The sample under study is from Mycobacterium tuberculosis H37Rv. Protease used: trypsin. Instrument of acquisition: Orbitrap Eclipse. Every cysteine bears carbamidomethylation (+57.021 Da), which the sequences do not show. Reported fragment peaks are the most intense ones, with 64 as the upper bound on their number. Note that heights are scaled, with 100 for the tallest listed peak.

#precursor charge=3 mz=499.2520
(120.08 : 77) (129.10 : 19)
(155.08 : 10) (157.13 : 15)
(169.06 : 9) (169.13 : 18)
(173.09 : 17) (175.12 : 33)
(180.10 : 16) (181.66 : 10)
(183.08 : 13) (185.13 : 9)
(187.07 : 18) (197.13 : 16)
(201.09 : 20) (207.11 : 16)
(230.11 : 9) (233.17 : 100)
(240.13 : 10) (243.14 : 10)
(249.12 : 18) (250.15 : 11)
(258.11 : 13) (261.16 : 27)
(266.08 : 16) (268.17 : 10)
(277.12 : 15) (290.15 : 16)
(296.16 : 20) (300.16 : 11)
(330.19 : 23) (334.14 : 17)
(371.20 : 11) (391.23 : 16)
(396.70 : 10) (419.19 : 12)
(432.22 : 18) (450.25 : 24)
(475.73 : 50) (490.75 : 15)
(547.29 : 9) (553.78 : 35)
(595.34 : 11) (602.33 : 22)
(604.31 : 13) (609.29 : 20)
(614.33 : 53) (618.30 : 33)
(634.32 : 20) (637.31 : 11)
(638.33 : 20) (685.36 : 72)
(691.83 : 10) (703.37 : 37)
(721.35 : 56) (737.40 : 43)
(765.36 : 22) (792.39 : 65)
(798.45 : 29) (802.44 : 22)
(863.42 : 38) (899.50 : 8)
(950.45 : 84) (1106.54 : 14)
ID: LFEGVSAASSKEDR [99%]
Theoretical neutral mass: 1494.7314 Da
Precursor error: +1.8 ppm
Intensity explained: 53%
Bond coverage: 12 of 13
Protein: Methionine synthase (metH, O33259)
Location: 622-635
Measured neutral mass: 1494.734 Da
Residues the ladder does not order: G4-V5
Identified fragments:
m/z 233.17: a2
m/z 950.45: y9
m/z 120.08: immonium F
m/z 792.39: y7
m/z 721.35: y6
m/z 475.73: y9 2+
m/z 863.42: y8
m/z 553.78: y11 2+
m/z 175.12: y1
m/z 618.30: y12 2+
m/z 261.16: b2
m/z 634.32: y5
m/z 609.29: y12-H2O 2+
m/z 432.22: y8 2+
m/z 249.12: internal-FE-CO
m/z 187.07: internal-EG
m/z 334.14: internal-FEG
m/z 290.15: y2
m/z 277.12: internal-FE
m/z 1106.54: y11
m/z 419.19: y3
m/z 691.83: y13 2+
m/z 396.70: y7 2+
m/z 169.06: internal-EG-H2O
m/z 547.29: y4
m/z 230.11: internal-SAA
Probably co-isolated: VPVVDTNVR (2+, m/z 499.79): b2 197.13, y5 604.31, y6 703.37, y7 802.44, y8 899.50